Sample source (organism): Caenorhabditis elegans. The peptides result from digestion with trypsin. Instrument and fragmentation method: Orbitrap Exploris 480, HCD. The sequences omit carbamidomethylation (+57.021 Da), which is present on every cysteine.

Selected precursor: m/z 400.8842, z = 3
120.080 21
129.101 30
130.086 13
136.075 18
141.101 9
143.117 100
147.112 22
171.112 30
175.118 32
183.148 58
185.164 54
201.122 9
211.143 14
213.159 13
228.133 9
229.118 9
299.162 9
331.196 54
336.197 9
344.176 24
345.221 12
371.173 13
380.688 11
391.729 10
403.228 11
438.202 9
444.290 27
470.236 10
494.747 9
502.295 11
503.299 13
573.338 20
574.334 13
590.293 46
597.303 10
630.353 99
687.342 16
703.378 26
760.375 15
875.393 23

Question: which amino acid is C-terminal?
K (lysine).

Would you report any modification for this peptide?
Negative.

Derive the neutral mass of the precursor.
With 1.00728 as the proton mass, (m/z − 1.00728) × 3 = 1199.631 Da.

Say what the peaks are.
m/z 129.101: y1-H2O
m/z 130.086: y1-NH3
m/z 136.075: Imm-Y
m/z 147.112: y1
m/z 185.164: a2
m/z 213.159: b2
m/z 299.162: y5(2+)
m/z 380.688: y6(2+)
m/z 438.202: y7(2+)
m/z 494.747: y8(2+)
m/z 597.303: y5
m/z 760.375: y6
m/z 875.393: y7

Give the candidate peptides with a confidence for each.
{"LVIDYAQHNK": 0.99}

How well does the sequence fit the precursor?
The calculated value is m/z 400.8839, and the resulting error is +0.7 ppm.